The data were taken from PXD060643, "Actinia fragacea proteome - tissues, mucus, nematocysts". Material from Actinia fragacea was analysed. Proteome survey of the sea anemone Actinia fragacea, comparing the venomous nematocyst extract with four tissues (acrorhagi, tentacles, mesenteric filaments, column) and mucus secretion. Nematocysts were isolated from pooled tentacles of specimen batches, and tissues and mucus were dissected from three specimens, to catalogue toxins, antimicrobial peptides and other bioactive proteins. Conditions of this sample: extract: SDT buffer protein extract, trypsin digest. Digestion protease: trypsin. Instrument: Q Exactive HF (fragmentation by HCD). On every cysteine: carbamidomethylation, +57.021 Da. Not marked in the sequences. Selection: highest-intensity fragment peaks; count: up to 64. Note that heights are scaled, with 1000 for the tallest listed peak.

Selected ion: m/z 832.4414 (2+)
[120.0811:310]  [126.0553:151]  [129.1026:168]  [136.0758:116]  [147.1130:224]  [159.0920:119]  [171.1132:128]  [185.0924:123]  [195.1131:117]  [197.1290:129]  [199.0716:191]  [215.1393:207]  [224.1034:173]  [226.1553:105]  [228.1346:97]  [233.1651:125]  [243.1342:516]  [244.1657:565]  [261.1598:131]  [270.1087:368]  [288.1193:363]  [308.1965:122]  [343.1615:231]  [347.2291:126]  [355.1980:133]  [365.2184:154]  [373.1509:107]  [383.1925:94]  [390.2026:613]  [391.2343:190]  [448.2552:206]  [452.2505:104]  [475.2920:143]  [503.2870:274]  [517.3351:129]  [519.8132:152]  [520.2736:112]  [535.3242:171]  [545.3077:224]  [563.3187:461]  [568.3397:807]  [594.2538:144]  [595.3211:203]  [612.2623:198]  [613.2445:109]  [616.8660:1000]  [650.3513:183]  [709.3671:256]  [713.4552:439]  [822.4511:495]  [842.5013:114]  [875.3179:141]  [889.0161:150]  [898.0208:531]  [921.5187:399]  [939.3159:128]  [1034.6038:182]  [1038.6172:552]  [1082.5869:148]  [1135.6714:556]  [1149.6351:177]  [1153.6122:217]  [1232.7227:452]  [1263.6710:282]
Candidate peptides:
1. ESALNDLVLNFGFPK [very high]
Mods: none
Elemental formula: C77H118N18O23
Mass error: +3.9 ppm
Bonds covered: 12 of 14
Protein match: Uncharacterized protein LOC116305772 (LOC116305772, A0A6P8J095)
Position in protein: 21-35
Order taken from the database: E1-A3
Assignments:
120.0811  immonium F
129.1026  y1-H2O
147.1130  y1
199.0716  b2-H2O
226.1553  y2-H2O
244.1657  y2
270.1087  b3-H2O
288.1193  b3
343.1615  internal LND
383.1925  b4-H2O
391.2343  y3
448.2552  y4
595.3211  y5
612.2623  b6-H2O
613.2445  b6-NH3
709.3671  y6
822.4511  y7
921.5187  y8
1034.6038  y9
1149.6351  y10
1263.6710  y11